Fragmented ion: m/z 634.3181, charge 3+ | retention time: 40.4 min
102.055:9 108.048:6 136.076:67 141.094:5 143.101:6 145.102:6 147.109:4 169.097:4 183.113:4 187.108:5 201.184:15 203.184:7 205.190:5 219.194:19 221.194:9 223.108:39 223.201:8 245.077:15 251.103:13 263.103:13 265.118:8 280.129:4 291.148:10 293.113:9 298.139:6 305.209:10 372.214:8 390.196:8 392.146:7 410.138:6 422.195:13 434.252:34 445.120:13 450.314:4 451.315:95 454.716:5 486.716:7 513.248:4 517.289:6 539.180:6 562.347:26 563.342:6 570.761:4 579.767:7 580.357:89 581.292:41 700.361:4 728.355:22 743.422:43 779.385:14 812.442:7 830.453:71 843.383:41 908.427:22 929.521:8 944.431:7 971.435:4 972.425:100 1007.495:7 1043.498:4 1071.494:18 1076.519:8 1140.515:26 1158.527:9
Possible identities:
- [iTRAQ8plex]-EM[Oxidation]FDEVSYEK[iTRAQ8plex] (0.99)
Mods: an iTRAQ 8-plex tag on the N-terminus, oxidation on M2 and an iTRAQ 8-plex tag on K10 | Formula: C70[13C]14H129N17[15N]2O28S | Theoretical neutral mass: 1899.9386 Da | Share of listed intensity explained: 83% | Bond coverage: 9 of 9 | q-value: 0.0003 | Protein match: Endoplasmic reticulum aminopeptidase 1 (Erap1, Q9JJ22) | Location: 420-429 | Neutral mass: 1899.932 Da
Assigned peaks: 102.055 [immonium E] | 136.076 [immonium Y] | 169.097 [internal-VS-18] | 187.108 [internal-VS] | 223.108 [internal-SY-28] | 245.077 [internal-DE] | 251.103 [internal-SY] | 263.103 [internal-FD] | 265.118 [internal-YE-28] | 293.113 [internal-YE] | 305.209 [intact tag] | 372.214 [y3^2] | 392.146 [internal-FDE] | 410.138 [internal-M[Oxidation]FD] | 434.252 [b1] | 451.315 [y1] | 517.289 [b2-64] | 539.180 [internal-M[Oxidation]FDE] | 562.347 [y2-18] | 563.342 [y2-18 isotope] | 580.357 [y2] | 581.292 [b2] | 700.361 [a3] | 728.355 [b3] | 743.422 [y3] | 779.385 [b4-64] | 812.442 [y4-18] | 830.453 [y4] | 843.383 [b4] | 908.427 [b5-64] | 929.521 [y5] | 944.431 [a5] | 972.425 [b5] | 1007.495 [b6-64] | 1043.498 [a6] | 1071.494 [b6] | 1140.515 [b7-18] | 1158.527 [b7]

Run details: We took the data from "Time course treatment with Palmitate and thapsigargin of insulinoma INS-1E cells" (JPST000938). Sample organism: Rattus rattus. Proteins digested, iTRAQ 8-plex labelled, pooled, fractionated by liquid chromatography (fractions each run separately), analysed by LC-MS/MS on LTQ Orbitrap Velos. The sample: material: INS-1E insulinoma cells; strain: INS-1E. Protease used: trypsin. Peptides were fragmented with HCD and the spectra were recorded on LTQ Orbitrap Velos.